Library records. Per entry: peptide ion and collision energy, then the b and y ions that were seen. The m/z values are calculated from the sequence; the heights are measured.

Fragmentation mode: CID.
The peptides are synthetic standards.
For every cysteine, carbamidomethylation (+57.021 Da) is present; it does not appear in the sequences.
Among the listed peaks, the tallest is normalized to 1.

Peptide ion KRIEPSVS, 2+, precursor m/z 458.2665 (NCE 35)
205.118,0.030 y2; 285.203,0.010 b2; 312.695,0.010 b5++; 356.211,0.040 b6++;
389.203,0.100 y4; 394.219,0.010 y7++; 398.287,0.020 b3; 405.745,1.000 b7++;
527.330,0.130 b4; 624.383,0.020 b5; 631.330,0.030 y6; 711.415,0.060 b6;
787.431,0.010 y7; 810.483,0.040 b7

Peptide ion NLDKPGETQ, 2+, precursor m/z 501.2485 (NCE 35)
147.076,0.020 y1; 228.134,0.330 b2; 248.124,0.120 y2; 343.161,0.070 b3;
428.214,0.030 b8++; 444.227,0.090 y8++; 471.256,0.070 b4; 531.241,0.200 y5;
659.336,0.130 y6; 754.373,0.150 b7; 774.363,1.000 y7; 855.421,0.100 b8

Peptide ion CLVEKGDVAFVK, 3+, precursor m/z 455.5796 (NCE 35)
147.113,0.070 y1; 197.128,0.020 y3++; 232.647,0.010 y4++; 246.181,0.340 y2;
274.122,0.140 b2; 282.181,0.020 y5++; 315.668,0.020 b5++; 339.695,0.020 y6++;
344.178,0.010 b6++; 368.205,0.030 y7++; 373.190,0.080 b3; 393.250,0.110 y3;
401.692,0.070 b7++; 432.253,0.190 y8++; 464.287,0.120 y4; 486.745,0.040 b9++;
496.774,0.260 y9++; 502.233,0.080 b4; 546.308,1.000 y10++; 560.279,0.150 b10++;
563.355,0.110 y5; 602.850,0.170 y11++; 609.813,0.360 b11++; 630.328,0.030 b5;
678.382,0.020 y6; 735.404,0.110 y7; 802.376,0.020 b7; 863.499,0.030 y8;
972.482,0.010 b9

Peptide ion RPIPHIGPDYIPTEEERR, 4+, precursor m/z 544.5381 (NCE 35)
166.114,0.020 y2++; 175.119,0.010 y1; 230.635,0.020 y3++; 254.161,0.030 b2;
295.156,0.010 y4++; 301.182,0.210 b5++; 331.220,0.020 y2; 343.849,0.030 y8+++;
357.724,0.090 b6++; 367.245,0.090 b3; 386.235,0.100 b7++; 434.761,0.020 b8++;
458.728,0.050 y7++; 460.263,0.090 y3; 464.298,0.060 b4; 468.897,0.160 y11+++;
486.602,0.020 b13+++; 487.904,0.090 y12+++; 492.275,0.040 b9++; 515.270,0.100 y8++;
525.599,0.090 y13+++; 529.616,0.080 b14+++; 571.285,0.020 y14+++; 572.630,0.010 b15+++;
573.806,0.060 b10++; 589.305,0.010 y4; 596.801,0.140 y9++; 601.357,0.330 b5;
603.636,0.050 y15+++; 615.644,0.010 b16+++; 630.348,0.050 b11++; 641.330,0.080 y16+++;
654.315,0.110 y10++; 667.678,0.040 b17+++; 673.681,0.040 y17+++; 702.841,0.430 y11++;
714.441,0.020 b6; 731.352,1.000 y12++; 771.462,0.020 b7; 787.894,0.220 y13++;
856.424,0.010 y14++; 858.441,0.010 b15++; 904.950,0.010 y15++; 916.448,0.010 y7;
922.963,0.050 b16++

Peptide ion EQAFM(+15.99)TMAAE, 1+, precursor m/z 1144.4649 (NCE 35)
522.223,0.045 y5; 623.249,0.067 b5; 669.258,0.236 y6; 724.297,0.067 b6;
816.327,0.090 y7; 855.338,0.348 b7; 887.364,0.079 y8; 926.375,0.697 b8;
997.412,1.000 b9

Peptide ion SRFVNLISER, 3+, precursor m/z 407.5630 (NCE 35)
252.642,0.140 y4++; 302.664,0.050 b5++; 304.162,0.030 y2; 309.184,0.060 y5++;
359.206,0.540 b6++; 366.206,0.030 y6++; 391.209,1.000 b3; 415.748,0.220 b7++;
459.264,0.020 b8++; 490.277,0.030 b4; 504.278,0.330 y4; 567.325,0.020 y9++;
604.320,0.070 b5; 617.362,0.040 y5; 717.404,0.250 b6; 731.405,0.010 y6

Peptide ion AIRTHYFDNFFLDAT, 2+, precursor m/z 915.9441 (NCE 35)
341.230,0.010 b3; 419.214,0.010 y4; 559.773,0.040 b9++; 566.282,0.020 y5;
579.336,0.070 b5; 633.307,0.110 b10++; 706.841,0.160 b11++; 742.399,0.100 b6;
763.383,0.320 b12++; 820.896,0.930 b13++; 823.884,0.020 y13++; 827.393,0.020 y7;
856.415,1.000 b14++; 889.468,0.060 b7; 1004.495,0.130 b8; 1089.489,0.010 y9;
1118.538,0.050 b9; 1252.552,0.020 y10; 1265.606,0.100 b10; 1412.675,0.060 b11;
1525.759,0.010 b12

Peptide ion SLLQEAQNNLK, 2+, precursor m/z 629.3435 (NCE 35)
201.123,0.100 b2; 260.197,0.050 y2; 314.207,0.150 b3; 374.240,0.090 y3;
442.266,0.130 b4; 472.743,0.220 y8++; 488.283,0.320 y4; 529.285,1.000 y9++;
571.309,0.230 b5; 585.828,0.020 y10++; 616.341,0.300 y5; 642.346,0.100 b6;
687.378,0.560 y6; 770.404,0.140 b7; 816.421,0.700 y7; 884.447,0.060 b8;
944.480,0.430 y8; 998.490,0.060 b9; 1057.564,0.120 y9; 1111.574,0.190 b10

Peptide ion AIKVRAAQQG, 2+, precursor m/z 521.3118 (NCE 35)
185.128,0.050 b2; 204.098,0.080 y2; 313.223,0.030 b3; 332.156,0.040 y3;
403.194,0.030 y4; 412.292,0.210 b4; 419.767,0.080 b8++; 429.251,1.000 y8++;
474.231,0.040 y5; 483.796,0.470 b9++; 485.793,0.080 y9++; 568.393,0.120 b5;
630.332,0.310 y6; 639.430,0.070 b6; 710.467,0.240 b7; 729.400,0.540 y7;
838.526,0.410 b8; 857.495,0.270 y8

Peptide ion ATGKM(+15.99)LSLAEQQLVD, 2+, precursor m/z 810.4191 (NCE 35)
346.197,0.040 y3; 353.184,0.050 b7++; 358.208,0.020 b4; 474.256,0.070 y4;
505.244,0.050 b5; 573.795,0.020 b11++; 602.314,0.110 y5; 618.328,0.330 b6;
637.824,0.190 b12++; 694.366,0.780 b13++; 695.866,0.040 y12++; 705.360,0.200 b7;
724.377,0.120 y13++; 731.357,0.150 y6; 743.900,1.000 b14++; 774.901,0.020 y14++;
802.394,0.010 y7; 818.444,0.310 b8; 889.481,0.520 b9; 915.478,0.130 y8;
1002.510,0.160 y9; 1018.524,0.340 b10; 1115.594,0.030 y10; 1146.582,0.200 b11;
1262.630,0.020 y11; 1274.641,0.150 b12; 1387.725,0.040 b13

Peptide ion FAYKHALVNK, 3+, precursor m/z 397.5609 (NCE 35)
147.113,0.140 y1; 219.113,0.270 b2; 237.158,0.050 y4++; 255.639,0.020 b4++;
261.156,0.100 y2; 272.676,0.060 y5++; 324.169,0.100 b5++; 341.206,0.240 y6++;
360.224,0.430 y3; 382.176,0.270 b3; 405.253,0.060 y7++; 416.229,0.160 b7++;
465.763,0.300 b8++; 473.308,0.290 y4; 486.785,1.000 y8++; 510.271,0.130 b4;
522.303,0.770 y9++; 522.785,0.780 b9++; 544.345,0.250 y5; 647.330,0.050 b5;
681.404,0.280 y6; 718.367,0.030 b6; 809.499,0.020 y7; 831.451,0.020 b7;
930.520,0.020 b8